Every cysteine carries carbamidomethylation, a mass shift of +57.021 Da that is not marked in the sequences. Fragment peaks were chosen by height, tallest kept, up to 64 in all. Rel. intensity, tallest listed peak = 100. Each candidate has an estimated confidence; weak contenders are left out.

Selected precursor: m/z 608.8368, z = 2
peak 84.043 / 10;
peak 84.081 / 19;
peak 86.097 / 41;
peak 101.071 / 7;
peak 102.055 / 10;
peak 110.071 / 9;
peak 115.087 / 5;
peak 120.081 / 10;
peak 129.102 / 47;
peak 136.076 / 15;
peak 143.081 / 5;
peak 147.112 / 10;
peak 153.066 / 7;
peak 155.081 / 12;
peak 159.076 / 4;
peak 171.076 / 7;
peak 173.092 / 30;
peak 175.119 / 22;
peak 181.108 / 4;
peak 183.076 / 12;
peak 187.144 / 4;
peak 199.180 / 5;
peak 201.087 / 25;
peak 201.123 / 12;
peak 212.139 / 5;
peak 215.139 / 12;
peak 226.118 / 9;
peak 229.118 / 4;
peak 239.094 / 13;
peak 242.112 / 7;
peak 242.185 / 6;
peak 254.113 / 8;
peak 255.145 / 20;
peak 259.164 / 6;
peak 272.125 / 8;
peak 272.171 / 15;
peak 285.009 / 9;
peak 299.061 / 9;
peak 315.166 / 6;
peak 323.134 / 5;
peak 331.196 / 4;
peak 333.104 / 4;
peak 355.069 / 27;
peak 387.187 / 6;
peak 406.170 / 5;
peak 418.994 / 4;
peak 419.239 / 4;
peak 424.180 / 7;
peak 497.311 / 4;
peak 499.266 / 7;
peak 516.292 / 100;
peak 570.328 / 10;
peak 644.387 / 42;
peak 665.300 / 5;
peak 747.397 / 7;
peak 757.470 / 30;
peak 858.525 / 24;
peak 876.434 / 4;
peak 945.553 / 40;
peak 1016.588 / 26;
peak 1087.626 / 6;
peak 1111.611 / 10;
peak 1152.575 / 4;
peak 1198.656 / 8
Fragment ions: 175.119 -> y1 +R, 272.171 -> y2 +P, 419.239 -> y3 +F, 516.292 -> y4 +P, 644.387 -> y5 +K, 757.470 -> y6 +L, 858.525 -> y7 +T, 945.553 -> y8 +S, 1016.588 -> y9 +A, 1087.626 -> y10 +A, 201.087 -> b2 +EA, 272.125 -> b3 +A, 255.145 -> y2-17, 499.266 -> y4-17, 183.076 -> b2-18, 254.113 -> b3-18, 102.055 -> a1, 173.092 -> a2, 115.087 -> internal-AA-28, 143.081 -> internal-AA, 159.076 -> internal-AS, 187.144 -> internal-TL-28, 215.139 -> internal-TL, 242.185 -> internal-LK, 84.081 -> imm K-17, 86.097 -> imm L/I, 120.081 -> imm F
Top candidate: EAASTLKPFPR
Estimated probability: 99%
Modifications: none
Matched intensity: 62%
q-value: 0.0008
Species: Schistosoma mansoni

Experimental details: Material from Schistosoma mansoni was analysed. Recorded for this sample: material: male posterior third (back end); time: adult, 45 days after mouse infection; sex: male. The enzyme used for digestion was trypsin.